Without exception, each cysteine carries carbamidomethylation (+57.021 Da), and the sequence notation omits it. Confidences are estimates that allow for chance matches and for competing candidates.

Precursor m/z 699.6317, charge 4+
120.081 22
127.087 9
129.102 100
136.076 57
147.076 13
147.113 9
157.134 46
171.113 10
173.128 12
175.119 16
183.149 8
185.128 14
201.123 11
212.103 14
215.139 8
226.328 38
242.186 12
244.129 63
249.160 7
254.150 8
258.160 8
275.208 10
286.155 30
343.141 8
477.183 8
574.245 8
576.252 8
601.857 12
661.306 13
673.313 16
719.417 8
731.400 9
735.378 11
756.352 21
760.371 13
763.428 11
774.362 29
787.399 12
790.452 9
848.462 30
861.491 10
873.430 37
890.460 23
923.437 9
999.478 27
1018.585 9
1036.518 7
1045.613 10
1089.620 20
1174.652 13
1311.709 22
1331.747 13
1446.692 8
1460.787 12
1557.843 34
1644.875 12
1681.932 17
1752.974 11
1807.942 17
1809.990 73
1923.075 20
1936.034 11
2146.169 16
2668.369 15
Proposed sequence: SKDDQVTVIGAGVTLHEALAAAEMLKK [high]
Chemical formula: C121H207N33O40S; Theoretical neutral mass: 2794.4899 Da; Precursor mass error: +2.8 ppm; Share of listed intensity explained: 36%; Backbone bonds with an ion: 16 of 26; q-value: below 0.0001; From protein: Transketolase (Tkt, P50137); Precursor neutral mass: 2794.498 Da
Annotation: 129.102 (y1-H2O), 1809.990 (y18), 873.430 (b8), 774.362 (b7), 1311.709 (y12), 756.352 (b7-H2O), 1923.075 (y19), 1681.932 (y16), 673.313 (b6), 1174.652 (y11), 763.428 (y14^2), 1752.974 (y17), 861.491 (y8), 1045.613 (y10), 275.208 (y2), 147.113 (y1), 790.452 (y7), 574.245 (b5), 719.417 (y6)

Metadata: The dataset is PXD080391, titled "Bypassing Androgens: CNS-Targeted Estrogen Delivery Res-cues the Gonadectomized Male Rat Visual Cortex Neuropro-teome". Organism of origin: Rattus norvegicus. The study asks how androgen deprivation by orchiectomy changes the visual cortex proteome of male Brown Norway rats. It also tests whether brain-targeted estradiol delivery from DHED prodrug eye drops reverses these changes. The discovery comparison is intact (naive) versus orchiectomized rats, n=5 each; a second set compares orchiectomized rats given DHED or vehicle eye drops for 21 days. Visual cortex homogenized in 8 M urea, reduced, alkylated, trypsin digested, C18 cleanup; nanoLC on PepMap Neo C18 with Orbitrap Exploris 480, positive mode, DDA (90 min gradient) and DIA (60 min, variable 8 m/z windows). Recorded for this sample: strain: Brown Norway; material: visual cortex; treatment: orchiectomy. The digest was prepared with trypsin. The peptides were measured on Orbitrap Exploris 480.